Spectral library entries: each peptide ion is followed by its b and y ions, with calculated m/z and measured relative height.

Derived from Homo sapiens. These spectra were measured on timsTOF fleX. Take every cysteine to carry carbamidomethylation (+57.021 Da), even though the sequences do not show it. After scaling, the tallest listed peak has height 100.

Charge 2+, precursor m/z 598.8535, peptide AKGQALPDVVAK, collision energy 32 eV
mz=781.420 int=34 b8
mz=812.488 int=6 y8
mz=880.489 int=33 b9
mz=940.546 int=20 y9
mz=979.557 int=35 b10
mz=997.568 int=100 y10
mz=1050.594 int=12 b11

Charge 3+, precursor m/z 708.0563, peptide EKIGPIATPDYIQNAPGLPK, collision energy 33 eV
mz=593.311 int=66 b11^2
mz=608.322 int=63 y11^2
mz=656.848 int=100 y12^2
mz=806.422 int=63 b15^2
mz=810.472 int=32 b8
mz=824.462 int=72 y8
mz=907.525 int=30 b9
mz=937.547 int=38 y9
mz=940.002 int=80 b18^2
mz=1022.552 int=82 b10
mz=1100.610 int=15 y10
mz=1185.615 int=90 b11

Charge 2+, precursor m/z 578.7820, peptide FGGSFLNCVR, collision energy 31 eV
mz=496.219 int=41 b5
mz=661.345 int=18 y5
mz=723.346 int=12 b7
mz=808.413 int=20 y6
mz=895.445 int=7 y7
mz=952.467 int=100 y8
mz=982.445 int=32 b9
mz=1009.488 int=65 y9

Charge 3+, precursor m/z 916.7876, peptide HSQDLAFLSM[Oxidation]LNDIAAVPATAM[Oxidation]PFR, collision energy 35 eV
mz=744.843 int=37 b13^2
mz=836.904 int=85 b15^2
mz=872.422 int=35 b16^2
mz=906.450 int=26 y8
mz=912.457 int=25 b8
mz=918.953 int=100 y17^2
mz=921.956 int=54 b17^2
mz=975.495 int=52 y18^2
mz=999.489 int=11 b9
mz=1005.519 int=46 y9
mz=1056.525 int=26 b20^2
mz=1076.556 int=14 y10
mz=1146.525 int=33 b10
mz=1147.593 int=40 y11

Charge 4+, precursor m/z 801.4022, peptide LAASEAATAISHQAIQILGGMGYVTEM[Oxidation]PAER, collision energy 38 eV
mz=556.258 int=62 y9^2
mz=715.362 int=38 b8
mz=748.329 int=37 y6
mz=782.410 int=40 b16^2
mz=820.395 int=51 y15^2
mz=838.952 int=37 b17^2
mz=849.377 int=14 y7
mz=884.424 int=100 y16^2
mz=895.494 int=30 b18^2
mz=899.483 int=39 b10
mz=924.005 int=82 b19^2
mz=948.445 int=61 y8
mz=952.515 int=58 b20^2
mz=986.515 int=12 b11
mz=1018.036 int=44 b21^2
mz=1040.514 int=12 y19^2
mz=1046.546 int=54 b22^2
mz=1111.509 int=68 y9
mz=1168.530 int=81 y10
mz=1177.612 int=50 b24^2
mz=1414.702 int=32 b28^2

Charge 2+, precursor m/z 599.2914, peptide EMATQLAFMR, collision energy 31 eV
mz=745.355 int=17 b7
mz=866.455 int=5 y7
mz=892.423 int=26 b8
mz=937.492 int=100 y8
mz=1068.533 int=5 y9

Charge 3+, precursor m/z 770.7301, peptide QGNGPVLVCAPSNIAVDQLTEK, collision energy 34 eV
mz=765.425 int=29 b8
mz=832.441 int=30 y7
mz=903.478 int=63 y8
mz=925.456 int=59 b9
mz=977.519 int=56 y18^2
mz=996.493 int=85 b10
mz=1006.030 int=79 y19^2
mz=1016.562 int=38 y9
mz=1091.562 int=49 y21^2
mz=1130.605 int=40 y10
mz=1180.578 int=100 b12

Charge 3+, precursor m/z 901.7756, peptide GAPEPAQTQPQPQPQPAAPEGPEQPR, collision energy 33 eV
mz=880.416 int=71 b9
mz=909.442 int=58 y8
mz=912.455 int=62 y17^2
mz=976.485 int=35 y18^2
mz=977.469 int=40 b10
mz=980.480 int=18 y9
mz=1027.009 int=82 y19^2
mz=1051.517 int=35 y10
mz=1105.527 int=35 b11
mz=1148.569 int=13 y11
mz=1175.083 int=100 y22^2

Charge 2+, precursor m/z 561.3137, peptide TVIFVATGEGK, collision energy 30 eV
mz=808.420 int=15 y8
mz=918.493 int=21 b9
mz=921.504 int=100 y9
mz=975.515 int=14 b10
mz=1020.572 int=37 y10

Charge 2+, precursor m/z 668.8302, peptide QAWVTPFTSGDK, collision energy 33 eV
mz=751.362 int=24 y7
mz=852.410 int=20 y8
mz=931.467 int=54 b8
mz=951.478 int=20 y9
mz=1137.557 int=100 y10

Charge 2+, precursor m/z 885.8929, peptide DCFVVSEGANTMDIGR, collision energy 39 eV
mz=806.383 int=100 y7
mz=837.345 int=59 b7
mz=877.420 int=52 y8
mz=934.441 int=62 y9
mz=965.403 int=31 b9
mz=1063.484 int=81 y10
mz=1150.516 int=39 y11
mz=1249.584 int=84 y12